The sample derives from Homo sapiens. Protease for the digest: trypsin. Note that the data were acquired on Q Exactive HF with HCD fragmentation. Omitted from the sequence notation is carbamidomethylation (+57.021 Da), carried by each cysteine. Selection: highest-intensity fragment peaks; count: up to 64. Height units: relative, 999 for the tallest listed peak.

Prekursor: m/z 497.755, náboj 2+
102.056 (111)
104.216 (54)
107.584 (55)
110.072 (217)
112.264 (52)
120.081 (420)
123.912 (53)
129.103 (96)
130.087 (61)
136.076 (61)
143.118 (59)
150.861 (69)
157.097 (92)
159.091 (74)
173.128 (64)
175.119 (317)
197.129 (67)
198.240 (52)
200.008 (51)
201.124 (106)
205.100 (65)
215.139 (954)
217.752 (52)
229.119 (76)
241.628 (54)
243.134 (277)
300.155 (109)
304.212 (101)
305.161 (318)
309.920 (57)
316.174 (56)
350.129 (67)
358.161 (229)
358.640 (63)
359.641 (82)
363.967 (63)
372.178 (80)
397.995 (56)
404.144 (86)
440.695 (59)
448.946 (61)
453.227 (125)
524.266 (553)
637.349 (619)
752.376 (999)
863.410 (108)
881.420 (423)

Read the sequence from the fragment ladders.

The neutral mass of the precursor (m/z 497.755, 2+) is 993.495 Da.

y ions, from the C-terminus, starting at water plus a proton (19.018):
y1 175.119: +156.101 = R
y3 453.227: +278.108 = a gap that could be D + Y, or F + M
y4 524.266: +71.039 = A
y5 637.349: +113.083 = L/I
y6 752.376: +115.027 = D
y7 881.420: +129.044 = E
The whole peptide (MH+) lies 113.08 above the last y ion, matching L/I

b series read N-terminus first; origin at a proton (1.007):
b2 243.134: +242.127 = a gap that could be E + L/I, or K + N
b3 358.161: +115.027 = D

Result: LEDLA[278.108]R, incomplete where a mass is shown. I and L are not distinguished.

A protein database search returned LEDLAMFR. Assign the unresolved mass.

278.108: MF, 278.109 by calculation
Total: 993.495 Da calculated, 993.495 Da from the precursor.

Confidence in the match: probable
Peak assignments:
- y1, 175.119
- y3, 453.227
- y4, 524.266
- y5, 637.349
- y6, 752.376
- y7, 881.420
- b2, 243.134
- b3, 358.161
- y2-NH3, 305.161
- y7-H2O, 863.410
- a2, 215.139
- DL-CO internal, 201.124
- DL internal, 229.119
- DLA internal, 300.155
- imm. E, 102.056
- imm. F, 120.081